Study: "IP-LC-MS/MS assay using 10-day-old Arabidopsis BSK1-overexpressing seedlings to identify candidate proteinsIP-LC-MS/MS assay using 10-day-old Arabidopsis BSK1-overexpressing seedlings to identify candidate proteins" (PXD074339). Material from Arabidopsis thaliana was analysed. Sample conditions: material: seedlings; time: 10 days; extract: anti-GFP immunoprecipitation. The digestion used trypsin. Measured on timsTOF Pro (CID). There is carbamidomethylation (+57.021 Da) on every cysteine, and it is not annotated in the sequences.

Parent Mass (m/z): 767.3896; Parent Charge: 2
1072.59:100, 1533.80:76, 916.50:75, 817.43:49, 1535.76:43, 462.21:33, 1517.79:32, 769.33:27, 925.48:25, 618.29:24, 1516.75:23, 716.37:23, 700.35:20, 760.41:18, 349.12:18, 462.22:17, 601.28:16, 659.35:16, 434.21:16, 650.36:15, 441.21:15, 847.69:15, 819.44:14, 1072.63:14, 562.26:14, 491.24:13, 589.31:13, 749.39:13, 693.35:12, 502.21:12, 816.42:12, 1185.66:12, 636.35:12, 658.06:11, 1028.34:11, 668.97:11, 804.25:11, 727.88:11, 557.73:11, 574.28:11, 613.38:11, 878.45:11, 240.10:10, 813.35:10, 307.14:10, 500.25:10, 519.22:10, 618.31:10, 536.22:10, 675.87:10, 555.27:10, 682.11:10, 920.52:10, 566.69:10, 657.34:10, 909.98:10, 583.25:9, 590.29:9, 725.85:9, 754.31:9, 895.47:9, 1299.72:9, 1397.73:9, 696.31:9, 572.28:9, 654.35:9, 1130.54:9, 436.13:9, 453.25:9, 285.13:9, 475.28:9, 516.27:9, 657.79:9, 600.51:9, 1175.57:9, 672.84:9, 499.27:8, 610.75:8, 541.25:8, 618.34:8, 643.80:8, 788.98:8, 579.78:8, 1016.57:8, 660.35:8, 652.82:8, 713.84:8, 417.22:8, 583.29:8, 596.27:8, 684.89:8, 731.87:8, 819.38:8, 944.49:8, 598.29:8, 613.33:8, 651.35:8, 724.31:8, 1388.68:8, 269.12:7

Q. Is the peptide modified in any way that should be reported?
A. Yes, the peptide is modified: oxidation on M1.

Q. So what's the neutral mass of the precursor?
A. 1532.765 Da, from (m/z − 1.00728) × 2.

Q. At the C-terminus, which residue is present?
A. Arginine [R].

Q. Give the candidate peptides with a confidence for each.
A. M[Oxidation]SNIGVVTGANGEIR (99%)

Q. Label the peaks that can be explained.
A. b3 (349.12) | a4 (434.21) | b4 (462.21) | a5 (491.24) | y10-18^2 (499.27) | b5-17 (502.21) | b5 (519.22) | b6-17 (601.28) | b6 (618.29) | y13^2 (650.36) | y6 (659.35) | b7-17 (700.35) | y7 (716.37) | y8 (817.43) | y9 (916.50) | y11 (1072.59) | y12 (1185.66) | y13 (1299.72)

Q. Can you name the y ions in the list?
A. y6, y7, y8, y9, y11, y12 and y13.

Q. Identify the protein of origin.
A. Peroxidase 71 (PER71, Q43387), residues 307 to 321; it is shared, with other genes numbering 2.

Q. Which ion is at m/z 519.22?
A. The signal at m/z 519.22 is annotated b5: the first 5 residues (MSNIG), charge 1+.